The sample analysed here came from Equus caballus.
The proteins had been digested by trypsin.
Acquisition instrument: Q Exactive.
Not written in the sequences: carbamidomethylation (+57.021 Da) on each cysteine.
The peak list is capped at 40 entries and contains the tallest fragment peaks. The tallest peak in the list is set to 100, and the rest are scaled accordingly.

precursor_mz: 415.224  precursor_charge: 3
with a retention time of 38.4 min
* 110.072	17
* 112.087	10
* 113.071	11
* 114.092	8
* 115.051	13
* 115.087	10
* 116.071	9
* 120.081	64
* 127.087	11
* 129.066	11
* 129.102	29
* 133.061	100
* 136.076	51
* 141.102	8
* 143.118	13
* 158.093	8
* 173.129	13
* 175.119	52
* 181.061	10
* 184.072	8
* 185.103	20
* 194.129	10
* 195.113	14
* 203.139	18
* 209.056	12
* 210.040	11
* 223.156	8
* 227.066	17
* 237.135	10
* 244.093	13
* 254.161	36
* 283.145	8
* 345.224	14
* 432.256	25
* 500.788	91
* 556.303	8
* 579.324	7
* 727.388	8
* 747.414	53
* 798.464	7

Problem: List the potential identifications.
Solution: DQPRPAFSAVR [very high, 99%]

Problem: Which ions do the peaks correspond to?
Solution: 112.087 imm. R-NH3, 120.081 imm. F, 158.093 y1-NH3, 175.119 y1, 227.066 b2-NH3, 244.093 b2, 254.161 int PR, 345.224 y3, 432.256 y4, 500.788 y9(2+), 556.303 y10-NH3(2+), 579.324 y5, 747.414 y7